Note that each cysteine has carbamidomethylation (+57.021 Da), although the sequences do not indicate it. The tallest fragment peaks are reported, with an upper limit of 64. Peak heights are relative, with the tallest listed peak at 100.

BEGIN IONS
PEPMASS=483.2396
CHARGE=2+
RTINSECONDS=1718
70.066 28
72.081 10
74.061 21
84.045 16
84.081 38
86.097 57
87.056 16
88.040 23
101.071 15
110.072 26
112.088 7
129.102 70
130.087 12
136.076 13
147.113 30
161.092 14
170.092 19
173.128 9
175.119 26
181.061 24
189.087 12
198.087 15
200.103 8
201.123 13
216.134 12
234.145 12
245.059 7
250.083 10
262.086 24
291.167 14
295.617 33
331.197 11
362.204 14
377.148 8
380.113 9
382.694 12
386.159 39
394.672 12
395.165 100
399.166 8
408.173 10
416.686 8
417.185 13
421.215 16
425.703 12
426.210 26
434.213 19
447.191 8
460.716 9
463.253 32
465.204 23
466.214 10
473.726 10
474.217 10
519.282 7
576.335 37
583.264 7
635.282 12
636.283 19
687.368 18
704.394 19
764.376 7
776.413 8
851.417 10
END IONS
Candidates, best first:
1. NM[Oxidation]QLTAGSK [99%]
Modifications: oxidation on M2
Calculated monoisotopic mass: 964.4648 Da
Error: -0.1 ppm
Matched intensity: 40%
Backbone bonds with an ion: 7 of 8
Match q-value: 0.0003
Source protein: Pre-mRNA-splicing factor SPF27 (BCAS2, O75934)
Protein positions: 169-177
Taxon: Homo sapiens
Fragment ions:
y1: 147.113
y2: 234.145
y3: 291.167
y4: 362.204
y5: 463.253
y6: 576.335
y7: 704.394
b2: 262.086
y1-H2O: 129.102
y1-NH3: 130.087
y2-H2O: 216.134
y7-NH3: 687.368
b2-CH4SO: 198.087
b2-NH3: 245.059
a1: 87.056
immonium T: 74.061
immonium Q-NH3: 84.045
immonium K-NH3: 84.081
immonium L/I: 86.097
immonium Q: 101.071

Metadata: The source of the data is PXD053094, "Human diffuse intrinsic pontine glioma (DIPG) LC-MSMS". organism=Homo sapiens. The study examines how H3.3K27M oncohistones drive CREB5/ID1 expression to sustain stem-like states in diffuse intrinsic pontine glioma cells, and how CREB5 cooperates with BRG1. Flag-tag immunoprecipitation coupled with mass spectrometry was used to identify interaction partners of a Flag-tagged bait, compared with an empty-vector control. Conditions of this sample: material: anti-Flag immunoprecipitate from whole-cell lysate; extract: Flag affinity pull-down, SDS-PAGE gel bands. Proteolysis was carried out with trypsin. Fragmentation: HCD; instrument: Q Exactive HF.